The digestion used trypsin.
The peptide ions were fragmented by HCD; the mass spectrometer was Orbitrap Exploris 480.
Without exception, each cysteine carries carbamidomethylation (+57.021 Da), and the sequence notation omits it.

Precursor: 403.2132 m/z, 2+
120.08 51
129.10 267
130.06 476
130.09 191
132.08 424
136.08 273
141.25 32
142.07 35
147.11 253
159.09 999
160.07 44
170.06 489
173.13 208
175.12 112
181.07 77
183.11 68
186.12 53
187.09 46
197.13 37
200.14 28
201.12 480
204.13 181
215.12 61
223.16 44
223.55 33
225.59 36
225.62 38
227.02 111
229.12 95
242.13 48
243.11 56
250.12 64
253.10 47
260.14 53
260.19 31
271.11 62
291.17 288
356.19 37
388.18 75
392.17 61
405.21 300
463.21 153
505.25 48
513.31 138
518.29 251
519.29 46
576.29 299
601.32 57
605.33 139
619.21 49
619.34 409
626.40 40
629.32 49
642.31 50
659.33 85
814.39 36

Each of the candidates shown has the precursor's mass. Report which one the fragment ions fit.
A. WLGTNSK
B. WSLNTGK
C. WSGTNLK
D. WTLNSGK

Selected: D, WTLNSGK. The b and y ion matches total 3 for A, 4 for B, 4 for C and 6 for D.

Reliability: 0.99
Ion assignments:
147.11	y1+ +K
204.13	y2+ +G
291.17	y3+ +S
405.21	y4+ +N
518.29	y5+ +L
619.34	y6+ +T
129.10	y1-H2O+
130.09	y1-NH3+
186.12	y2-H2O+
388.18	y4-NH3+
601.32	y6-H2O+
260.14	a2+
159.09	W immonium